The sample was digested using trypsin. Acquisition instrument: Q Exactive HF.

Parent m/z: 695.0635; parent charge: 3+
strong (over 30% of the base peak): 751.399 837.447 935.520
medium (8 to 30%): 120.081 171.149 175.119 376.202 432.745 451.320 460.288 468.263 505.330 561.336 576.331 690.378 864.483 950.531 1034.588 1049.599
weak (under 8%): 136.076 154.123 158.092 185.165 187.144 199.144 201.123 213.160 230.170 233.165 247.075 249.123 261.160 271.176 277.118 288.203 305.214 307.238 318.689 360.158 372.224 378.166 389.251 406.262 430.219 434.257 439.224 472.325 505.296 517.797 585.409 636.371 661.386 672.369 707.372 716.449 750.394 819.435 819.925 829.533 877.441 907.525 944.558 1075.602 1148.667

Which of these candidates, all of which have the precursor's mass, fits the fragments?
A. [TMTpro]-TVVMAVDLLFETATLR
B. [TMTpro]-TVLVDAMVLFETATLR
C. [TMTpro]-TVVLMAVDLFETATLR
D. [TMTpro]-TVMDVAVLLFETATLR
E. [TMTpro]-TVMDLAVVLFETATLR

[TMTpro]-TVMDLAVVLFETATLR, labeled E. Matching the b and y ions to the spectrum gives 10 for A, 12 for B, 10 for C, 12 for D and 17 for E.

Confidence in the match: 99%
Fragment assignments: 175.119 [y1+]; 288.203 [y2+]; 389.251 [y3+]; 460.288 [y4+]; 561.336 [y5+]; 690.378 [y6+]; 837.447 [y7+]; 950.531 [y8+]; 1049.599 [y9+]; 1148.667 [y10+]; 406.262 [b1+]; 505.330 [b2+]; 636.371 [b3+]; 751.399 [b4+]; 864.483 [b5+]; 935.520 [b6+]; 1034.588 [b7+]; 158.092 [y1-NH3+]; 271.176 [y2-NH3+]; 372.224 [y3-NH3+]; 672.369 [y6-H2O+]; 819.435 [y7-H2O+]; 907.525 [a6+]; 171.149 [int(VV-CO)]; 185.165 [int(VL-CO)]; 199.144 [int(VV)]; 213.160 [int(VL)]; 233.165 [int(LF-CO)]; 247.075 [int(MD)]; 249.123 [int(FE-CO)]; 261.160 [int(LF)]; 277.118 [int(FE)]; 360.158 [int(MDL)]; 378.166 [int(FET)]; 120.081 [Imm-F]; 305.214 [tag ion]